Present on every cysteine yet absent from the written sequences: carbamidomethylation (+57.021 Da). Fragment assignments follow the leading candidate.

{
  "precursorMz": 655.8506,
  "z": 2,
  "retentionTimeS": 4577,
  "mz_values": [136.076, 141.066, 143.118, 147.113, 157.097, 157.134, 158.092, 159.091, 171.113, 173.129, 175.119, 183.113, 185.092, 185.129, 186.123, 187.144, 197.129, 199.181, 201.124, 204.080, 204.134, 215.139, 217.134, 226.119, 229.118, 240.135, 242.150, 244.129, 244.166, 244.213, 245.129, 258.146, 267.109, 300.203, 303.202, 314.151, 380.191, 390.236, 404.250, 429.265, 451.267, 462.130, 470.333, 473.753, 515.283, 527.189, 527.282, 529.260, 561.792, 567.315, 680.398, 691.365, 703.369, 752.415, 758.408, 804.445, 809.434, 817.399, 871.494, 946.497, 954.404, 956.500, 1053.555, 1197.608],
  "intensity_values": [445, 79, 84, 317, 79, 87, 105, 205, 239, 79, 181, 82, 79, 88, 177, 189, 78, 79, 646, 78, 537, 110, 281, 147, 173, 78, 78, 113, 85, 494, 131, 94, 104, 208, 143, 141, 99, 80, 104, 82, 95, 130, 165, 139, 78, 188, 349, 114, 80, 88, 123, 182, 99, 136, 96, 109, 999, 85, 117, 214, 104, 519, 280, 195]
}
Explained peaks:
175.12,y1 +R
451.27,y3 +YL
752.42,y6 +GMI
809.43,y7 +G
956.50,y8 +F
1053.56,y9 +P
527.28,y9^2
1197.61,y11 +GS
171.11,b2 +IG
258.15,b3 +S
158.09,y1-NH3
561.79,y10-H2O^2
240.14,b3-H2O
143.12,a2
390.24,IYL internal
136.08,imm. Y
Candidate: IGSPFGGMIYLR (prob. 99%)
Modified residues: none
Error: +1.0 ppm
Intensity explained: 35%
Cleavages seen: 8 of 11
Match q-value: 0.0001
Protein: Antigenic protein P1 (EHI_015380, P20302)
Position in protein: 238-249
Neutral mass: 1309.687 Da
Order not shown by the fragments: G7-I9, Y10-L11

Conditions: The material is from Entamoeba histolytica HM-1:IMSS. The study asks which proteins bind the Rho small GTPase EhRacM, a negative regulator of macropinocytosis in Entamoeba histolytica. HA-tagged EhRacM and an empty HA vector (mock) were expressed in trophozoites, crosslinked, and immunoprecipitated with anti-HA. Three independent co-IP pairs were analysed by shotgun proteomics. Recorded for this sample: strain: HM-1:IMSS; material: trophozoites; genotype: empty vector (pEhEx-HA mock); treatment: DSP crosslinking; medium: BIS medium; extract: anti-HA co-immunoprecipitation eluate. The protease used was trypsin. For these measurements the instrument was Orbitrap Fusion Lumos.